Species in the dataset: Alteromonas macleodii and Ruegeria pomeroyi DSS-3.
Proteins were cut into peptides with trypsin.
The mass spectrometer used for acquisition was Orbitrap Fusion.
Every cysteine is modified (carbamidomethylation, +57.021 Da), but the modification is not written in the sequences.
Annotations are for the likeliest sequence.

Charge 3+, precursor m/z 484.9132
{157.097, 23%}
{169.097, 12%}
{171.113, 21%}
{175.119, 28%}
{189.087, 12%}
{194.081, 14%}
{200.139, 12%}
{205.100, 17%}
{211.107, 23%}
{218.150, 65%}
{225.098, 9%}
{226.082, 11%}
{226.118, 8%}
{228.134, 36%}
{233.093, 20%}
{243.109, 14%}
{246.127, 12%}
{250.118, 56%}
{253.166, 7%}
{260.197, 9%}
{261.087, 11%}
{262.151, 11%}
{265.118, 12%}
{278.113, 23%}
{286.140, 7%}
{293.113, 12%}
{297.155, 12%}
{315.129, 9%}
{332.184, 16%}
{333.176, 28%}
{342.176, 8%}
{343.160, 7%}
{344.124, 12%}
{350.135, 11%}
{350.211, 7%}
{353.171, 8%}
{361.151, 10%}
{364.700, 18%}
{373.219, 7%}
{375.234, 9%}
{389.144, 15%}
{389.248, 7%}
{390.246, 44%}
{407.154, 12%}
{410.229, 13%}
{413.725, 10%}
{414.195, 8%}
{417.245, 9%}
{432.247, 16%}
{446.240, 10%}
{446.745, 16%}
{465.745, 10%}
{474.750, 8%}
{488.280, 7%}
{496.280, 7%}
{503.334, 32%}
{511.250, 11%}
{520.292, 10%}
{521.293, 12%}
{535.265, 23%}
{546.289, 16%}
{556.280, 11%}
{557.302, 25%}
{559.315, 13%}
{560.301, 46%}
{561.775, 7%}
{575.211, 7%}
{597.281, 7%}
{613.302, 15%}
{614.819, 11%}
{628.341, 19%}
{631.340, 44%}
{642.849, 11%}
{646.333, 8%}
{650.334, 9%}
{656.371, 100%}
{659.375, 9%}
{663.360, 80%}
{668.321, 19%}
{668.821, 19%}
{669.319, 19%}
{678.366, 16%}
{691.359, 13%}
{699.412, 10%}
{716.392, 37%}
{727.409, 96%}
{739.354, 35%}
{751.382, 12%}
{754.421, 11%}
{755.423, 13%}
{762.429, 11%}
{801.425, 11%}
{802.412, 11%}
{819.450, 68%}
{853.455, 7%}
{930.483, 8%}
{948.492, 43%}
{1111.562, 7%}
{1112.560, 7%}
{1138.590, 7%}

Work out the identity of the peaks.
390.246 y3 | 503.334 y4 | 663.360 y5 | 332.184 y5++ | 762.429 y6 | 819.450 y7 | 410.229 y7++ | 948.492 y8 | 474.750 y8++ | 1111.562 y9 | 556.280 y9++ | 613.302 y10++ | 228.134 b2 | 342.176 b3 | 373.219 y3-NH3 | 646.333 y5-NH3 | 930.483 y8-H2O | 465.745 y8-H2O++ | 668.321 y11-H2O++ | 668.821 y11-NH3++ | 211.107 b2-NH3 | 200.139 a2 | 286.140 EGV internal | 350.135 YEG internal | 389.144 NYE-H2O internal | 407.154 NYE internal | 669.319 y11-NH3++ iso1 | 1112.560 y9 iso1

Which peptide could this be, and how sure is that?
VQNYEGVCISRK
Probability: 99%
Next best: none